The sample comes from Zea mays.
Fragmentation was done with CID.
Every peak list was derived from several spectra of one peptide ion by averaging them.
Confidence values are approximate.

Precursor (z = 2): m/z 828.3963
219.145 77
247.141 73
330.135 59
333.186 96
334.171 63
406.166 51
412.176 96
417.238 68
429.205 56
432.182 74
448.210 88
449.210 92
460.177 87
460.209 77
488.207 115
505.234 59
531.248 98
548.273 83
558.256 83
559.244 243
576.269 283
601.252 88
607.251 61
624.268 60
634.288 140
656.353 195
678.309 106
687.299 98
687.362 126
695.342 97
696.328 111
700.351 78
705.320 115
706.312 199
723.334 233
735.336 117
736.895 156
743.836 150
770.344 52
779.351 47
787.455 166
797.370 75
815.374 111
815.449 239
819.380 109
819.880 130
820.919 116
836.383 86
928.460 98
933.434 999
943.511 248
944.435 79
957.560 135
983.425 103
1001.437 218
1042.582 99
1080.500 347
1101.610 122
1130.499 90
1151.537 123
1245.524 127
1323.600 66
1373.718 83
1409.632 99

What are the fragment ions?
y2: 333.186
y3: 448.210
y4: 634.288
y5: 735.336
y6: 836.383
y7: 933.434
y8: 1080.500
y9: 1151.537
y12: 1409.632
y12(2+): 705.320
b2: 247.141
b3: 334.171
b5: 505.234
b6: 576.269
b7: 723.334
y13-NH3(2+): 770.344
b5-NH3: 488.207
b6-H2O: 558.256
b6-NH3: 559.244
b7-NH3: 706.312
a2: 219.145
a6: 548.273
a7: 695.342
prec-H2O(2+): 819.380
prec-NH3(2+): 819.880
SGNA internal: 330.135
FSGN internal: 406.166
PTTWD internal: 601.252

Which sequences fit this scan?
VFSGNAFPTTWDWK
Probability correct: 99%

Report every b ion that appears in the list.
b2, b3, b5, b6 and b7.